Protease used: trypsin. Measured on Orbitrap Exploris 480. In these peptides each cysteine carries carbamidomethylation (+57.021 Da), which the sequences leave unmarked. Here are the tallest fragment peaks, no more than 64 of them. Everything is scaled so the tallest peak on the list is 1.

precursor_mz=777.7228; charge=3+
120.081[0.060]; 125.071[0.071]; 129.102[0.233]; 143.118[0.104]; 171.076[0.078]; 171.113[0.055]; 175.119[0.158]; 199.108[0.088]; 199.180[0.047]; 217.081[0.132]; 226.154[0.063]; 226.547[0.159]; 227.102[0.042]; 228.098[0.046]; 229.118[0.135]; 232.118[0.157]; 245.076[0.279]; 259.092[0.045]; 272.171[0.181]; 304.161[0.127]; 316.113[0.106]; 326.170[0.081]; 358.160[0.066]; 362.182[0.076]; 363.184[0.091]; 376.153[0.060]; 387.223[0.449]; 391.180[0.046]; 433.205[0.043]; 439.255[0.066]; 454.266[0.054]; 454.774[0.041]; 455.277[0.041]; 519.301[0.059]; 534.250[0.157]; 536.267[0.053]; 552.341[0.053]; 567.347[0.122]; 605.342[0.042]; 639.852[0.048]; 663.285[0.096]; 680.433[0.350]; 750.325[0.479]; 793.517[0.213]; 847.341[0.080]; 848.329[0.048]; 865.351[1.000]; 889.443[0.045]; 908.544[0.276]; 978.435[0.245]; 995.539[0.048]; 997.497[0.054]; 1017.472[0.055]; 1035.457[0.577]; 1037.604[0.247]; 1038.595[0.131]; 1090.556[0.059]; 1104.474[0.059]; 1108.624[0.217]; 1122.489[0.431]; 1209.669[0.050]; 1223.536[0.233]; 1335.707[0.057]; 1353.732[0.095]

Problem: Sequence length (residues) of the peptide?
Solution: 21 residues in total.

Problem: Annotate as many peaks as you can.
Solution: y1 (175.12); y2 (304.16); y3 (433.21); y4 (534.25); y6 (750.33); y7 (865.35); y8 (978.44); y9 (1035.46); y10 (1122.49); y11 (1223.54); b2 (226.15); b4 (454.27); b5 (567.35); b6 (680.43); b7 (793.52); b8 (908.54); b8^2+ (454.77); b9^2+ (519.30); b10 (1108.62); b11 (1209.67); b11^2+ (605.34); b13 (1353.73); y7-H2O (847.34); y7-NH3 (848.33); y10-H2O (1104.47); b12-H2O^2+ (639.85); b13-H2O (1335.71); internal-GI-CO (143.12); internal-GI (171.11); internal-PE-CO (199.11); internal-SE (217.08); internal-PE (227.10); internal-EV (229.12); internal-DE (245.08); internal-EE (259.09); internal-DEA (316.11); internal-PEV (326.17); internal-LDE (358.16); internal-PEVL (439.26); internal-PEVLI (552.34); b8^2+ isotope (455.28)

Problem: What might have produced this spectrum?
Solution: KPEVLILDEATSGIDSETEER
Reliability: 0.99